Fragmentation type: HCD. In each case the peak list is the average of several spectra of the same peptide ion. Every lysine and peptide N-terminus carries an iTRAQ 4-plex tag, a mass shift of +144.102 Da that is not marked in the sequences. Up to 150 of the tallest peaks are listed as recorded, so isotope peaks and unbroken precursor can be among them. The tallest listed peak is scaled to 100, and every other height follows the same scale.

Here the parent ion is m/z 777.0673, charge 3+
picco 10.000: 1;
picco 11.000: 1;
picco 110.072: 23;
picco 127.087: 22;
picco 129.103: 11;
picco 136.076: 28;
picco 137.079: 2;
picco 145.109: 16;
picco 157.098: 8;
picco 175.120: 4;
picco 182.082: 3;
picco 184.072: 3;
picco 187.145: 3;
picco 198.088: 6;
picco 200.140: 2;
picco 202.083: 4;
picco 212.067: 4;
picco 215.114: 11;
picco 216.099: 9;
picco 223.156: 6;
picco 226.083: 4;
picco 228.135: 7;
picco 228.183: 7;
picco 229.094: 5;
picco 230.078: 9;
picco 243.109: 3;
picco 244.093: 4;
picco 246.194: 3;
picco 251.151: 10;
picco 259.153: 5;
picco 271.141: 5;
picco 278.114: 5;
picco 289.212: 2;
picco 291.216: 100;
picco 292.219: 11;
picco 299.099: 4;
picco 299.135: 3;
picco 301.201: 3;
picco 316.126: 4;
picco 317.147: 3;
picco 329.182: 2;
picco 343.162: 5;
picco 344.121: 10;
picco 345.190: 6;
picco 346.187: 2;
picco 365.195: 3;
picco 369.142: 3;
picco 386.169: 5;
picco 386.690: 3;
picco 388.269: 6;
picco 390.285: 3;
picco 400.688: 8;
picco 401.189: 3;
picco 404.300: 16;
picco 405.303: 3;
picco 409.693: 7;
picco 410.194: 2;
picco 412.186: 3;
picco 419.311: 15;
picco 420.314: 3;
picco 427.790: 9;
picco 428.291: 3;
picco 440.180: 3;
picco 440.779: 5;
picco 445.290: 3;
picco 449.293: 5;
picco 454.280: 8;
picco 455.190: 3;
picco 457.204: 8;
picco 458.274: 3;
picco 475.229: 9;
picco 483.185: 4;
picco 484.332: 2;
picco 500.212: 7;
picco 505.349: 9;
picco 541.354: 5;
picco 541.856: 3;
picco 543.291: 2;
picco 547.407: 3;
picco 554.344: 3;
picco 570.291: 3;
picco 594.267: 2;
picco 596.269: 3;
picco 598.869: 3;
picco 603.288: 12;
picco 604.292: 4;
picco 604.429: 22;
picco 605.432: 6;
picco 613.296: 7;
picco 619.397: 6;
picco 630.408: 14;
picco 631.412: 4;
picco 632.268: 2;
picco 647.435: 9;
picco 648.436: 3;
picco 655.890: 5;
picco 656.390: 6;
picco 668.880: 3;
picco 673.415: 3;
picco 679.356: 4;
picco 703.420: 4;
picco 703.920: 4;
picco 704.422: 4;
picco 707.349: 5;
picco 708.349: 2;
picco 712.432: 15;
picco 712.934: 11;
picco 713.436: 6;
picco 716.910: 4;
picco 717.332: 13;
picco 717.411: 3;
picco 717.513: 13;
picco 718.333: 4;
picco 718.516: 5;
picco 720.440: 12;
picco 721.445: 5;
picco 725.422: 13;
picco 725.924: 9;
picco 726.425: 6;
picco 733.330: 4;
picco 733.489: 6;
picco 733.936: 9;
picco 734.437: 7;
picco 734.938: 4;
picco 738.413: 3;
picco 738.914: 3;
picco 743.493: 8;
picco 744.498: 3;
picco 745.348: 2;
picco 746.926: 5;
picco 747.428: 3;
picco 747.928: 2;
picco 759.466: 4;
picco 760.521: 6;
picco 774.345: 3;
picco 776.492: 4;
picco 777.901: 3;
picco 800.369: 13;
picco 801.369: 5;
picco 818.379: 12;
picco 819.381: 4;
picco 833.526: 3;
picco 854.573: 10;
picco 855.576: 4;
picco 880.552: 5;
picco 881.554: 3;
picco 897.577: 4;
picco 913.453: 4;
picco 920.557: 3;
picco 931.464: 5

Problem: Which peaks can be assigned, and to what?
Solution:
| m/z | ion |
|---|---|
| 136.076 | immonium Y |
| 137.079 | immonium Y isotope |
| 145.109 | cleaved tag |
| 259.153 | b1 |
| 291.216 | y1 |
| 292.219 | y1 isotope |
| 299.135 | internal-TNT-H2O |
| 316.126 | internal-NNS |
| 317.147 | internal-TNT |
| 329.182 | internal-NTI |
| 346.187 | b2 |
| 404.300 | y2 |
| 405.303 | y2 isotope |
| 475.229 | b3 |
| 505.349 | y3 |
| 603.288 | b4 |
| 604.292 | b4 isotope |
| 619.397 | y4 |
| 703.420 | y5-NH3 |
| 717.332 | b5 |
| 718.333 | b5 isotope |
| 720.440 | y5 |
| 721.445 | y5 isotope |
| 800.369 | b6-H2O |
| 801.369 | b6-H2O isotope |
| 818.379 | b6 |
| 819.381 | b6 isotope |
| 833.526 | y6 |
| 913.453 | b7-H2O |
| 920.557 | y7 |
| 931.464 | b7 |

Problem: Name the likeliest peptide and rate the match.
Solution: NSEQNTIYNNSSITNTIK (secure)

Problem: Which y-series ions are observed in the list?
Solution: y1, y2, y3, y4, y5, y6 and y7.

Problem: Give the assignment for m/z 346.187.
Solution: You are looking at b2 at m/z 346.187, which corresponds to the first 2 residues (NS), charge 1+.

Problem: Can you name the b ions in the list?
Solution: b1, b2, b3, b4, b5, b6 and b7.